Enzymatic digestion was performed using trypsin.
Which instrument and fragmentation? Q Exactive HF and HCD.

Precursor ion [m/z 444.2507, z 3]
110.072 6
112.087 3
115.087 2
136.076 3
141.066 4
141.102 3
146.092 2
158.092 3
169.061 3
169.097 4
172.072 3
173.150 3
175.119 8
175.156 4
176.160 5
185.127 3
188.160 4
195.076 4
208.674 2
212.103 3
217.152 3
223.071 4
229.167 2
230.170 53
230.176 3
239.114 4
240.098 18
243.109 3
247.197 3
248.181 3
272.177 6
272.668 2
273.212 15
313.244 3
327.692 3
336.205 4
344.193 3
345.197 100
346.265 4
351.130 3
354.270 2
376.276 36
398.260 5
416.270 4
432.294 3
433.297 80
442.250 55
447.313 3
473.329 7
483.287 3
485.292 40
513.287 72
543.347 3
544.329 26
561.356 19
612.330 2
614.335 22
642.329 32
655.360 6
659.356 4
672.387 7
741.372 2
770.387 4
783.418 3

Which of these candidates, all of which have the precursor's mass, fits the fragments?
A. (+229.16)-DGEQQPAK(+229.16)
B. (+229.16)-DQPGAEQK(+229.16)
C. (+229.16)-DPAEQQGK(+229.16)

C. Matched b and y ions per candidate: 3 for A, 2 for B and 9 for C.

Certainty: near certain, 99%
Peak assignments:
- 376.276: y1
- 433.297: y2
- 217.152: y2++
- 561.356: y3
- 345.197: b1
- 442.250: b2
- 513.287: b3
- 642.329: b4
- 770.387: b5
- 416.270: y2-NH3
- 543.347: y3-H2O
- 544.329: y3-NH3
- 272.668: y3-NH3++
- 672.387: y4-NH3
- 485.292: a3
- 614.335: a4
- 141.102: int PA-CO
- 169.097: int PA
- 230.170: whole tag